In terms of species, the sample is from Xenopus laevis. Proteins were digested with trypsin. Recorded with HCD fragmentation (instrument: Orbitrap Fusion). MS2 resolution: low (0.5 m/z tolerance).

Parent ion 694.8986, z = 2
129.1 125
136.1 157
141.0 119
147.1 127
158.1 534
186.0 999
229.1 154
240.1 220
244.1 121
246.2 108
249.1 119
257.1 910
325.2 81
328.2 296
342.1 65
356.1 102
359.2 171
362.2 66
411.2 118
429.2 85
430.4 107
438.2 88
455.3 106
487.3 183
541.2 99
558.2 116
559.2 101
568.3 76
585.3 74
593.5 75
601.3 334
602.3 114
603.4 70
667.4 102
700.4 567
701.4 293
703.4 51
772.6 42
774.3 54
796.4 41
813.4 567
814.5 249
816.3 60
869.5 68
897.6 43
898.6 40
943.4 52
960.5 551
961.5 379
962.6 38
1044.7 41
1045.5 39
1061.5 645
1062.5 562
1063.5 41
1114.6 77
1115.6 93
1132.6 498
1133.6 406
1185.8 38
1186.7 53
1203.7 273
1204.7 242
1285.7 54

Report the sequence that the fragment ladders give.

Precursor m/z 694.8986, charge 2+, neutral mass 1387.783 Da.

y series, read from the C-terminus, starting from water plus a proton (19.018):
y1 147.1: +128.1 = K/Q
y2 246.2: +99.1 = V
y3 359.2: +113.0 = L/I
y4 430.4: +71.2 = A
y5 487.3: +56.9 = G
y6 601.3: +114.0 = N
y7 700.4: +99.1 = V
y8 813.4: +113.0 = L/I
y9 960.5: +147.1 = F
y10 1061.5: +101.0 = T
y11 1132.6: +71.1 = A
y12 1203.7: +71.1 = A
Step from the last y ion to MH+: 185.1 = a gap that fits A + N, or G + K/Q (order open)

b ladder (N-terminus first), start = proton (1.007):
b2 186.0: +185.0 = a gap that fits A + N, or G + K/Q (order open)
b3 257.1: +71.1 = A
b4 328.2: +71.1 = A
b5 429.2: +101.0 = T

Combined: [185.0]AATFLVNGALV(K/Q). These steps give only the mass of each gap. L stands for leucine or isoleucine, which have the same mass.

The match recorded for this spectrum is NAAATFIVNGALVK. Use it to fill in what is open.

- NA: calculated 185.080, observed 185.0
Calculated mass 1387.782 Da; observed 1387.783 Da.

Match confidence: 99%
Fragment ions: 147.1 is y1; 246.2 is y2; 359.2 is y3; 430.4 is y4; 487.3 is y5; 601.3 is y6; 700.4 is y7; 813.4 is y8; 960.5 is y9; 1061.5 is y10; 1132.6 is y11; 1203.7 is y12; 186.0 is b2; 257.1 is b3; 328.2 is b4; 429.2 is b5; 129.1 is y1-H2O; 796.4 is y8-NH3; 943.4 is y9-NH3; 1044.7 is y10-NH3; 1114.6 is y11-H2O; 1185.8 is y12-H2O; 1186.7 is y12-NH3; 593.5 is y12-H2O++; 240.1 is b3-NH3; 411.2 is b5-H2O; 558.2 is b6-H2O; 158.1 is a2; 229.1 is a3 or y2-NH3; 1115.6 is y11-NH3 or a12; 602.3 is y6 isotope; 701.4 is y7 isotope; 814.5 is y8 isotope; 961.5 is y9 isotope; 1133.6 is y11 isotope; 1204.7 is y12 isotope